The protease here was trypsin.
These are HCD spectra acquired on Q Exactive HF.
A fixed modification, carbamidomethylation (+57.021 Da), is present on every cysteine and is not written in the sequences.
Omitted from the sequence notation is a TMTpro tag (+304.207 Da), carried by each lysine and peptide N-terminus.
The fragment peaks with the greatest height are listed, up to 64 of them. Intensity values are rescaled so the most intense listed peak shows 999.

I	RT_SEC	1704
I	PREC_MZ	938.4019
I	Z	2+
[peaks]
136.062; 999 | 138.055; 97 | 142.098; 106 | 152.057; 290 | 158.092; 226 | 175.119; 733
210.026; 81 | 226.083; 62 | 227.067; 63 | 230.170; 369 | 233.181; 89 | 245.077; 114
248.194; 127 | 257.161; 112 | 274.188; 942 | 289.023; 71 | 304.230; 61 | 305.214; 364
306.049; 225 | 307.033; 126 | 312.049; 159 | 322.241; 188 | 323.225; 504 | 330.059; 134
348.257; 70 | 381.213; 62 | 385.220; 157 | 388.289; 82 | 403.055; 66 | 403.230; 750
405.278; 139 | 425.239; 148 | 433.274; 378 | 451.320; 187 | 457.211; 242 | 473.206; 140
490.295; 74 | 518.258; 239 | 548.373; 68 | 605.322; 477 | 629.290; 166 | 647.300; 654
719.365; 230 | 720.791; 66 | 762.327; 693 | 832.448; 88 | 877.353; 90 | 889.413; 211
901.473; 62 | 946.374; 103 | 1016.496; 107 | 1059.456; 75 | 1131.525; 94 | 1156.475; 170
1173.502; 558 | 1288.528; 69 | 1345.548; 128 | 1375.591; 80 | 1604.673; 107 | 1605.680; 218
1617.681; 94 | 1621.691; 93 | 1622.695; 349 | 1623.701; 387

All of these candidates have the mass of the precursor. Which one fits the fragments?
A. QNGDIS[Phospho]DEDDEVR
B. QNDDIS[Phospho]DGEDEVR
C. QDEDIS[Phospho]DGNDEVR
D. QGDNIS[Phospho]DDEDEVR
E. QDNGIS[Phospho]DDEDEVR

It is D, QGDNIS[Phospho]DDEDEVR. Matching b and y ions: 9 for A, 6 for B, 5 for C, 12 for D and 10 for E.

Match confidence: 99%
Fragment annotation: y(1)-17 158.092, y(1) 175.119, DE-18 internal 227.067, DE internal 245.077, y(2)-17 257.161, y(2) 274.188, tag ion 305.214, y(3)-18 385.220, y(3) 403.230, a(1) 405.278, b(1) 433.274, b(2) 490.295, y(4) 518.258, b(3) 605.322, y(5)-18 629.290, y(5) 647.300, b(4) 719.365, y(6) 762.327, b(5) 832.448, y(7) 877.353, precursor-98^2+ 889.413, b(6)-98 901.473, y(8)-98 946.374, b(7)-98 1016.496, y(9)-98 1059.456, b(8)-98 1131.525, y(10)-98 1173.502, y(11)-98 1288.528, y(12)-98 1345.548, b(10)-98 1375.591